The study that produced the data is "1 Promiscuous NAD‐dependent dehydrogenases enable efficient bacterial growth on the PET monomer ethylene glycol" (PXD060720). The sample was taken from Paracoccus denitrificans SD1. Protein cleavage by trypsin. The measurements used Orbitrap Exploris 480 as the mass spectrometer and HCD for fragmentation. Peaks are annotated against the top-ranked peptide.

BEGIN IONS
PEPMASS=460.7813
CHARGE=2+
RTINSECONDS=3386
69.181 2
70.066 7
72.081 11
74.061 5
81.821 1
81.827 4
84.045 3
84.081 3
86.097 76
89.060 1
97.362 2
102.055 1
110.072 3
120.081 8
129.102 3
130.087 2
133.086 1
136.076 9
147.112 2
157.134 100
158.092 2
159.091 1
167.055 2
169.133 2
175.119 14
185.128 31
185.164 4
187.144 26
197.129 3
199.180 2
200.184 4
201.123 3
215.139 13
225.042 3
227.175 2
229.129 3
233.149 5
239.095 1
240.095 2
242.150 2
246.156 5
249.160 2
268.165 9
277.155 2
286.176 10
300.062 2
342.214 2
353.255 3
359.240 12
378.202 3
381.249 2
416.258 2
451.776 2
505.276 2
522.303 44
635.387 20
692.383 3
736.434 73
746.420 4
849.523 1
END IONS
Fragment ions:
y1	175.119
y2	246.156
y3	359.240
y4	522.303
y5	635.387
y6	736.434
y7	849.523
b2	185.128
b3	286.176
y1-NH3	158.092
y2-NH3	229.129
y3-NH3	342.214
y4-NH3	505.276
y7-H2O++	416.258
b3-H2O	268.165
b4-H2O	381.249
a2	157.134
precursor-H2O++	451.776
int. IT-CO	187.144
int. IT-H2O	197.129
int. IT	215.139
int. LY-CO	249.160
int. LY	277.155
int. TLY	378.202
immonium T	74.061
immonium L/I	86.097
immonium Y	136.076
Call: AITLYLAR - 99%
PTMs: none
Formula: C43H73N11O11
Explained intensity: 83%
Cleavages seen: 7 of 7
From protein: Short-chain dehydrogenase/reductase SDR (Pden_2311, A1B4F8)
Measured neutral mass: 919.548 Da
Order not fixed by the main ion series: none